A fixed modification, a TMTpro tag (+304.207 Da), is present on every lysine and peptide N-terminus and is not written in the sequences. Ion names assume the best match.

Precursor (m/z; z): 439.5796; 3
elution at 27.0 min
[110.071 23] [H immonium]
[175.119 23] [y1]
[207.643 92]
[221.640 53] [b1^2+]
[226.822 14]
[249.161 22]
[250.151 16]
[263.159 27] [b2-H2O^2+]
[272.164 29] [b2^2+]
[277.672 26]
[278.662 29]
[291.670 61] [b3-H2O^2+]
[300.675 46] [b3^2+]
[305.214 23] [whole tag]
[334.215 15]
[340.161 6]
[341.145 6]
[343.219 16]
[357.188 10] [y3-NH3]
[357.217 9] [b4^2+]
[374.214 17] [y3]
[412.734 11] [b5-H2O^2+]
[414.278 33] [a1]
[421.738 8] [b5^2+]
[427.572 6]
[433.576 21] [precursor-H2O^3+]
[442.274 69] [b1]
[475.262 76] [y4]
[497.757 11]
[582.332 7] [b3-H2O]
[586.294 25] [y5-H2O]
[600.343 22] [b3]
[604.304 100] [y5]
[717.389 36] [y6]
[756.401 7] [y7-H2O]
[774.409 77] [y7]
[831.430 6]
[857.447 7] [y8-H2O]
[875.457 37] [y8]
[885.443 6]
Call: HTGLETQAR (0.99)
Mods: only the fixed ones | Explained intensity: 76% | Observed mass: 1315.717 Da

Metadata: Peptides were produced with trypsin as the protease. Analysis was carried out on Orbitrap Fusion Lumos.